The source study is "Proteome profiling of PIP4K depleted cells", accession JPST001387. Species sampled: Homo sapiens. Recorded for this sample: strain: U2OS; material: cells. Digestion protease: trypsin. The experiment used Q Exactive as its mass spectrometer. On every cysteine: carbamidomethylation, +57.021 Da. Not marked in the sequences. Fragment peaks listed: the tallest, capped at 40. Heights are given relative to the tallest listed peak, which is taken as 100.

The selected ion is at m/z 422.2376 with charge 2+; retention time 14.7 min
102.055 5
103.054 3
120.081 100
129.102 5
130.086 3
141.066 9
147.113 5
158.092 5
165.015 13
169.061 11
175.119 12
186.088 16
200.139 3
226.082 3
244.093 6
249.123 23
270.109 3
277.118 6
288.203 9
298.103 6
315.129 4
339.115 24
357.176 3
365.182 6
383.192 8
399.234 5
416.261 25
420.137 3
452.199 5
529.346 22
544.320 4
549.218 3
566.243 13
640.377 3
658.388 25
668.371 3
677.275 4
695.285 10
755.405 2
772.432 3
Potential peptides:
1) ANELQLR, probability 98%
Elemental formula: C35H62N12O12; Precursor mass error: -0.4 ppm; Intensity explained: 37%; Bond coverage: 6 of 6; Protein's organism: Homo sapiens; Order taken from the database: none
What each peak is:
m/z 175.12: y(1)+
m/z 288.20: y(2)+
m/z 416.26: y(3)+
m/z 529.35: y(4)+
m/z 658.39: y(5)+
m/z 772.43: y(6)+
m/z 186.09: b(2)+
m/z 315.13: b(3)+
m/z 399.23: y(3)-NH3+
m/z 640.38: y(5)-H2O+
m/z 755.41: y(6)-NH3+
m/z 169.06: b(2)-NH3+
m/z 298.10: b(3)-NH3+
m/z 158.09: a(2)+
m/z 357.18: internal NEL
m/z 102.06: E immonium